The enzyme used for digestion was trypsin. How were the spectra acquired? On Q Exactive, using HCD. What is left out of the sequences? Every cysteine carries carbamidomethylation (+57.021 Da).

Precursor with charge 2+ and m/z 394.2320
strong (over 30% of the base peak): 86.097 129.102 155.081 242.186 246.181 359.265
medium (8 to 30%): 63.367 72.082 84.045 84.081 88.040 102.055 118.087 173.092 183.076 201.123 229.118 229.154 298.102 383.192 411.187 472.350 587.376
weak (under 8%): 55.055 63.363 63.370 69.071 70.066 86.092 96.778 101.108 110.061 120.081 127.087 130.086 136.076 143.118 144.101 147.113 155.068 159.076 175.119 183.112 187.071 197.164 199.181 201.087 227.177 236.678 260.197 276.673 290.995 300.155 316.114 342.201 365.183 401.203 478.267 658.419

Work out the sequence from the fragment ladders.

From precursor m/z 394.2320 and charge 2+, the neutral mass comes to 786.449 Da.

The y-ion series, read from the C-terminus, with a start of 19.018 (water plus a proton):
y1 118.087: +99.069 = V
y2 246.181: +128.094 = K
y3 359.265: +113.084 = L/I
y4 472.350: +113.085 = L/I
y5 587.376: +115.026 = D
y6 658.419: +71.043 = A
Remainder from the last y ion to MH+: 129.04 = E

Reading from the N-terminal end, the b series starts at a proton (1.007):
b2 201.087: +200.080 = a mass that would fit A + E
b3 316.114: +115.027 = D

The spectrum matches EADILKV, whose calculated mass is 786.449 Da. Caveat: nothing in these steps tells L from I.

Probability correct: 99%
Ions assigned:
mz,ion
72.082,immonium V
84.045,immonium E-H2O
84.081,immonium K-NH3
86.097,immonium L/I
88.040,immonium D
101.108,immonium K
102.055,a1
118.087,y1
159.076,internal-AD-CO
173.092,a2
183.076,b2-H2O
187.071,internal-AD
199.181,internal-IL-CO
201.087,b2
201.123,internal-DI-CO
227.177,internal-IL
229.118,internal-DI
229.154,y2-NH3
236.678,y4(2+)
242.186,internal-LK
246.181,y2
298.102,b3-H2O
300.155,internal-ADI
316.114,b3
342.201,internal-DIL
359.265,y3
411.187,b4-H2O
472.350,y4
587.376,y5
658.419,y6